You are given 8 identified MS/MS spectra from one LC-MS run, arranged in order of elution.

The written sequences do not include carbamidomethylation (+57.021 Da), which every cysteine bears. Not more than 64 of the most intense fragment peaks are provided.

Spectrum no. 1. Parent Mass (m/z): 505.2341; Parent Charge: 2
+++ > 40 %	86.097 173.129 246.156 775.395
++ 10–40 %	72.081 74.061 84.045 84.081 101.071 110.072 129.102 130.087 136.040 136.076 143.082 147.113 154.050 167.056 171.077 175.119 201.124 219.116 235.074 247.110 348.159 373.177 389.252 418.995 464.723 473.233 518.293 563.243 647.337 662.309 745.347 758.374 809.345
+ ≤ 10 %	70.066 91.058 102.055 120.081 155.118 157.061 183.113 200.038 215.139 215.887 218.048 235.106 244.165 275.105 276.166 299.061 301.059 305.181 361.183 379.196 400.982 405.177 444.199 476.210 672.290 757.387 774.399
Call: TVM(+15.99)VSDDAR, confident, 99%
Chemical formula: C39H68N12O17S
Calculated mass: 1008.4546 Da
Mass error: -1.0 ppm
Protein match: Alpha-glucosidase (susB, D8DXY7)
Precursor neutral mass: 1008.454 Da
Identified fragments:
173.129,a2
246.156,y2
563.243,y5
745.347,y7-CH4SO
662.309,y6
809.345,y7
201.124,b2
473.233,p-CH4SO++
175.119,y1
72.081,V immonium
373.177,y7-CH4SO++
348.159,b3
74.061,a1
361.183,y3
476.210,y4
405.177,y7++
183.113,b2-H2O

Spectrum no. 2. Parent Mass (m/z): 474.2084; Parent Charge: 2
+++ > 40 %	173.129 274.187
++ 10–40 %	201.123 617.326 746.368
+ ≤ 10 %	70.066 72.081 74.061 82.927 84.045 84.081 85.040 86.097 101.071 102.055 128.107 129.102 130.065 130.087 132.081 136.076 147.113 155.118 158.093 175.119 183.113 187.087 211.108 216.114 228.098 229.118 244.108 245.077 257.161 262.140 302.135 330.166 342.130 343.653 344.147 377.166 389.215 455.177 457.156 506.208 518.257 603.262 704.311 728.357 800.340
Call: GWTPEDDK, fairly confident, 90%
Chemical formula: C41H58N10O16
Calculated mass: 946.4032 Da
Mass error: -1.0 ppm
Protein match: Putative response regulator (PBR_0118, D8DXT5)
Precursor neutral mass: 946.402 Da
Identified fragments:
603.262,y5
244.108,b2
129.102,y1-H2O
216.114,a2
74.061,T immonium
84.045,E-H2O immonium
262.140,y2
704.311,y6
84.081,K-NH3 immonium
147.113,y1
102.055,E immonium
302.135,y5++
70.066,P immonium
343.653,y6-H2O++
377.166,y3
130.087,y1-NH3
344.147,y6-NH3++
506.208,y4
Looks chimeric with: TVEVEDVR, 2+, precursor 473.75. Ions: y1 175.119, b2 201.123, y2 274.187, b3 330.166, y3 389.215, y4 518.257, y5 617.326, y6 746.368

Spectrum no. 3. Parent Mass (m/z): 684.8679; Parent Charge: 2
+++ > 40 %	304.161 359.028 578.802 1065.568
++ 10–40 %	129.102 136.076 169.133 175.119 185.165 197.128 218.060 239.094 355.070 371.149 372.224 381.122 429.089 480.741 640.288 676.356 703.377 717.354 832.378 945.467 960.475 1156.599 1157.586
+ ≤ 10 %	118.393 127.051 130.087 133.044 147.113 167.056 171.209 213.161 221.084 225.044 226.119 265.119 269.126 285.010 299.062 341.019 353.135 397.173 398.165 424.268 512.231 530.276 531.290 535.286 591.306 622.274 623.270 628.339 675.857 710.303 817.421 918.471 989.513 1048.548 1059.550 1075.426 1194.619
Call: LGPRPSTQLDER, fairly confident, 90%
Chemical formula: C57H97N19O20
Calculated mass: 1367.7157 Da
Mass error: +4.0 ppm
Protein match: Pectate lyase (PBR_1876, D8DUX2)
Precursor neutral mass: 1367.721 Da
Identified fragments:
304.161,y2
1065.568,b10
175.119,y1
945.467,y8
676.356,p-NH3++
675.857,p-H2O++
1194.619,b11
1048.548,b10-NH3
424.268,b4
591.306,y10-NH3++

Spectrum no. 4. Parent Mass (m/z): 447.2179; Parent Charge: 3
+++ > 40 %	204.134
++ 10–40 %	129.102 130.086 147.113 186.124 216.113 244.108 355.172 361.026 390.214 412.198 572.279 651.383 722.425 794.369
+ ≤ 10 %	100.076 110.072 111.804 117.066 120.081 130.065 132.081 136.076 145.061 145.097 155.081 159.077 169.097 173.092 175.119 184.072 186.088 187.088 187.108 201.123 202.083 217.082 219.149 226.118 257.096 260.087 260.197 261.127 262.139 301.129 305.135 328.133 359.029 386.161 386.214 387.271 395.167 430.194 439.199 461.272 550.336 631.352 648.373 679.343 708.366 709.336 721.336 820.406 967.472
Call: SGDIFVSEKDDK, fairly confident, 90%
Chemical formula: C57H90N14O23
Calculated mass: 1338.6303 Da
Mass error: +1.2 ppm
Protein match: Immunogenic 75 kDa protein PG4 (PBR_1619, D8DVL3)
Precursor neutral mass: 1338.632 Da
Identified fragments:
129.102,y1-H2O
147.113,y1
130.086,y1-NH3
120.081,F immonium
721.336,y6
820.406,y7
260.087,b3
145.061,b2
262.139,y2
967.472,y8
117.066,a2

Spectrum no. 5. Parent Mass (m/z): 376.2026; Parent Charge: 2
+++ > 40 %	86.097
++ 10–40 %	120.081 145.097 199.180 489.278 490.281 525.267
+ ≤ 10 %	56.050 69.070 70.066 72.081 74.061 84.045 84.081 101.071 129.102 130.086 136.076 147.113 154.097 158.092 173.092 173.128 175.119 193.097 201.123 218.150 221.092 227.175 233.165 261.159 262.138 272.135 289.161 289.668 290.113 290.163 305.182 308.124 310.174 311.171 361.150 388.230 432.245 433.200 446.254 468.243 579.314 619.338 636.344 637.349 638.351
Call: TAFGIDK, fairly confident, 85%
Chemical formula: C34H54N8O11
Calculated mass: 750.3912 Da
Mass error: -0.7 ppm
Protein match: Uronate isomerase (uxaC, D8DWI0)
Precursor neutral mass: 750.391 Da
Identified fragments:
86.097,L/I immonium
120.081,F immonium
145.097,a2
147.113,y1
129.102,y1-H2O
173.092,b2
74.061,a1
262.138,y2
579.314,y5
84.081,K-NH3 immonium
432.245,y4
130.086,y1-NH3
290.163,y5++
Looks chimeric with: ILGYSAK, 2+, precursor 376.22. Ions: y2 218.150, b2 227.175, y3 305.182, y4 468.243, y5 525.267, y6 638.351

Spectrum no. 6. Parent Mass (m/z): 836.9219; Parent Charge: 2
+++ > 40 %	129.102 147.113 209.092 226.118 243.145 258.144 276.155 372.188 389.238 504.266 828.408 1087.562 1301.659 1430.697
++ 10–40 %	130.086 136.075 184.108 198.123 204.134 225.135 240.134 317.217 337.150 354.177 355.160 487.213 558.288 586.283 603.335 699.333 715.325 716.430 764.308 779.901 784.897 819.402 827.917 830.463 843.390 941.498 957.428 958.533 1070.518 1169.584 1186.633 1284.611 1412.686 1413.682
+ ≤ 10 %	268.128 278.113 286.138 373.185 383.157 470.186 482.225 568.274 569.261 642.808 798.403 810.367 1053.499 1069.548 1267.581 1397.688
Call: NKEDVEQNLVDIEK, confident, 99%
Chemical formula: C70H117N19O28
Calculated mass: 1671.8315 Da
Mass error: -1.4 ppm
Protein match: Redoxin family (PBR_0099, D8E0P9)
Precursor neutral mass: 1671.829 Da
Identified fragments:
129.102,y1-H2O
504.266,y4
1430.697,y12
1301.659,y11
226.118,b2-NH3
1087.562,y9
243.145,b2
828.408,p-NH3++
372.188,b3
276.155,y2
389.238,y3
258.144,y2-H2O
147.113,y1
487.213,b4
603.335,y5
1284.611,b11
1186.633,y10
586.283,b5
830.463,y7
779.901,y13++
354.177,b3-H2O
1070.518,b9
130.086,y1-NH3
715.325,b6
941.498,y8-NH3
355.160,b3-NH3
1169.584,b10
957.428,b8
225.135,b2-H2O
843.390,b7
558.288,a5
1413.682,y12-NH3
1412.686,y12-H2O
827.917,p-H2O++
1397.688,b12
470.186,b4-NH3
1267.581,b11-NH3
569.261,b5-NH3
1069.548,y9-H2O
568.274,b5-H2O
642.808,b11++

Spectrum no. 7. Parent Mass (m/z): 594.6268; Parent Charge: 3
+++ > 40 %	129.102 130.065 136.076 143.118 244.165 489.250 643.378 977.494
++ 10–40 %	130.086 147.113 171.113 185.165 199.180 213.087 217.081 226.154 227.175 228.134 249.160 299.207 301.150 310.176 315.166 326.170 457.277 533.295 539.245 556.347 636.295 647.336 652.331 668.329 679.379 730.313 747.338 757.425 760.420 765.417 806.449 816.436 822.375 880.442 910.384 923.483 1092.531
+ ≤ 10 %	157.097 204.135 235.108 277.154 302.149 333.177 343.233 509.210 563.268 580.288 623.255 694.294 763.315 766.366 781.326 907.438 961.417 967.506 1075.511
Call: AVGVTDFDGNYSVNVPK, confident, 99%
Chemical formula: C79H120N20O27
Calculated mass: 1780.8632 Da
Mass error: -2.6 ppm
Protein match: Outer membrane protein (PBR_0332, D8DXY3)
Precursor neutral mass: 1780.859 Da
Identified fragments:
136.076,Y immonium
244.165,y2
977.494,y9
143.118,a2
643.378,y6
129.102,y1-H2O
489.250,y9++
147.113,y1
228.134,b3
171.113,b2
556.347,y5
1092.531,y10
457.277,y4
130.086,y1-NH3
806.449,y7
301.150,internal-SVN
226.154,y2-H2O
217.081,internal-TD
1075.511,y10-NH3
157.097,internal-VG
343.233,y3
Looks chimeric with: YINNANGIYLNSIEGK, 3+, precursor 594.97. Ions: y2 204.135, b2 277.154, y3 333.177, y5 533.295, y6 647.336, b7 747.338, y7 760.420, y8 923.483

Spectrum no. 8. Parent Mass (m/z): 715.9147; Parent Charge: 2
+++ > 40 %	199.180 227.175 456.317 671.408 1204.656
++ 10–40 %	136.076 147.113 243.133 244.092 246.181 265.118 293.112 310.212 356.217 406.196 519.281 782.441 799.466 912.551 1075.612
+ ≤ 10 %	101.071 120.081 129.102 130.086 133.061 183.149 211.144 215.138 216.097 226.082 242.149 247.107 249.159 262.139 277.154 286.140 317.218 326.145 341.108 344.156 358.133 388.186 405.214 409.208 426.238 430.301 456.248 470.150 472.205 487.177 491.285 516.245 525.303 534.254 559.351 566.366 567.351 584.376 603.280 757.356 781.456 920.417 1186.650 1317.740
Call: IIEYLQSQPLVK, confident, 99%
Chemical formula: C67H111N15O19
Calculated mass: 1429.8181 Da
Mass error: -2.2 ppm
Protein match: O-acetylhomoserine (Thiol)-lyase (PBR_1301, D8DV71)
Precursor neutral mass: 1429.815 Da
Identified fragments:
199.180,a2
456.317,y4
227.175,b2
1204.656,y10
671.408,y6
799.466,y7
356.217,b3
912.551,y8
1075.612,y9
406.196,internal-IEY
782.441,y7-NH3
147.113,y1
519.281,b4
293.112,internal-EY
265.118,internal-EY-CO
243.133,internal-IE
246.181,y2
310.212,internal-PLV
136.076,Y immonium
130.086,y1-NH3
211.144,internal-PL
129.102,y1-H2O
567.351,y5-NH3
491.285,a4
242.149,internal-LQ
781.456,y7-H2O
388.186,internal-IEY-H2O
249.159,internal-YL-CO
1186.650,y10-H2O
216.097,internal-QS
405.214,internal-YLQ
277.154,internal-YL
584.376,y5
215.138,internal-IE-CO
344.156,internal-QSQ
534.254,internal-EYLQ
101.071,Q immonium
183.149,internal-PL-CO
326.145,internal-QSQ-H2O
1317.740,y11
426.238,internal-SQPL

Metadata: organism=Segatella baroniae B14. Protein extraction, SDS-PAGE, in-gel tryptic digest, STAGE tips; nano-LC (C18, 110 min gradient) on Q Exactive HF-X, label-free quantification with MaxQuant. Sample details: strain: B14; material: cells; medium: M2-B. Digested with trypsin. Fragment ions were generated by HCD.